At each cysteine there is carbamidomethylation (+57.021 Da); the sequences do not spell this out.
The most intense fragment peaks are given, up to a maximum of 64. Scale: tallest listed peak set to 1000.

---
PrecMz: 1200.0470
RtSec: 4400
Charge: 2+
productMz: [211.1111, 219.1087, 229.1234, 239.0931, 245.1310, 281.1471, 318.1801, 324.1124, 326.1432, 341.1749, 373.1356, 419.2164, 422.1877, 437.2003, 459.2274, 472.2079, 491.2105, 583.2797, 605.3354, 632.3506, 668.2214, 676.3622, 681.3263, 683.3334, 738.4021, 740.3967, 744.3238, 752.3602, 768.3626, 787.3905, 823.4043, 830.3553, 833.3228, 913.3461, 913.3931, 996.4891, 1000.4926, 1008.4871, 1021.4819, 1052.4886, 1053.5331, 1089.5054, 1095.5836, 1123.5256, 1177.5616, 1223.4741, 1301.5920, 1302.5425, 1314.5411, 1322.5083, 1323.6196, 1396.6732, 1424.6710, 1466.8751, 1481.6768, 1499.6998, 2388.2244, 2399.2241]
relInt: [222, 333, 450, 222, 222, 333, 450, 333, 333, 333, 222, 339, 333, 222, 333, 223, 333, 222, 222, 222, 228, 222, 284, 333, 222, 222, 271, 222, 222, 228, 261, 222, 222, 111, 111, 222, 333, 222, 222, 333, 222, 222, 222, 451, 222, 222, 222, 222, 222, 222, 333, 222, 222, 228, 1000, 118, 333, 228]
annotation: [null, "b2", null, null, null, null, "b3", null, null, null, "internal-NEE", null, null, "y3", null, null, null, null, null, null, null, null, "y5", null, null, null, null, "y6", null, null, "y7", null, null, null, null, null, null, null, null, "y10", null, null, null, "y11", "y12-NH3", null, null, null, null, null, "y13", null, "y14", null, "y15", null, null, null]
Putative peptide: AFVEVNEEGTEAAGATAAIMMMR
Match confidence: 90%
Not ruled out: none
Molecular formula: C100H163N27O35S3 | Calculated mass: 2398.0967 Da | Mass error: -7.2 ppm | Matched intensity: 29% | Bond coverage: 11 of 22 | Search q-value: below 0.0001 | Measured neutral mass: 2398.079 Da

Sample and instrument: The sample material stems from Oncorhynchus mykiss. The sample: material: posterior intestinal mucosa; treatment: Yersinia ruckeri biotype 1 (CSF007-82) bath exposure; time: 3 days post exposure; extract: FASP tryptic digest. Proteins were digested with trypsin. These spectra were measured on TripleTOF 5600.